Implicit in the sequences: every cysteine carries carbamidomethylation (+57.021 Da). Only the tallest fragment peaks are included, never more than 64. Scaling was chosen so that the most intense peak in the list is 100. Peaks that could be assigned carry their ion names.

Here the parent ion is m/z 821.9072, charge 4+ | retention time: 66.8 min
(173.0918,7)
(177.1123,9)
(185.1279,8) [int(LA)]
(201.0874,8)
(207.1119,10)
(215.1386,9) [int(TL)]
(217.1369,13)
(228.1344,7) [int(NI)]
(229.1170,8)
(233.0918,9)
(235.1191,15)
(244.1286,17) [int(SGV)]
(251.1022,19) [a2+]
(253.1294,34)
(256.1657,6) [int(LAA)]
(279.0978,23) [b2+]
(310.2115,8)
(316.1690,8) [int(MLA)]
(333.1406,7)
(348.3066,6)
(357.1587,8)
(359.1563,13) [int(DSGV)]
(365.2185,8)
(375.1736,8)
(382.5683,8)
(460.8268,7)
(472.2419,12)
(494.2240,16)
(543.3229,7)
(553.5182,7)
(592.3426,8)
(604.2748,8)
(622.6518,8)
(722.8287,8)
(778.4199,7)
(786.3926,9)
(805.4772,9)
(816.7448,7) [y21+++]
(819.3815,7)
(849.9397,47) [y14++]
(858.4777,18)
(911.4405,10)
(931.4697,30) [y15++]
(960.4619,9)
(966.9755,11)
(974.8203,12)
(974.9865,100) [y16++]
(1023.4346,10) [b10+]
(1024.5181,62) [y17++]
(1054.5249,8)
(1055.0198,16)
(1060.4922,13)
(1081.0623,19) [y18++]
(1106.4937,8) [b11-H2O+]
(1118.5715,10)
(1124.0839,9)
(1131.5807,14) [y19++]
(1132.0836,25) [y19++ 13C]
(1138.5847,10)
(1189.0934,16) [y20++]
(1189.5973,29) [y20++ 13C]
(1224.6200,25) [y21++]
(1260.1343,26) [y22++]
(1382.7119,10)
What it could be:
  YDSGVMLAADTLVSYGSMARYQNIERVFK	strong, 90%
Mods: none
Calculated monoisotopic mass: 3283.6006 Da
Precursor mass error: -0.3 ppm
Matched intensity: 56%
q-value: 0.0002
Source protein: Proteasome subunit beta type-4 (Prosbeta7, Q9VNA5)
Protein positions: 65-93
Organism: Drosophila melanogaster
Neutral mass: 3283.600 Da

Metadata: organism=Drosophila melanogaster. Sample conditions: material: ovary; extract: streptavidin-enriched biotinylated peptides. The protein sample was treated with trypsin for digestion. For these measurements the instrument was Orbitrap Eclipse and fragmentation was done by HCD.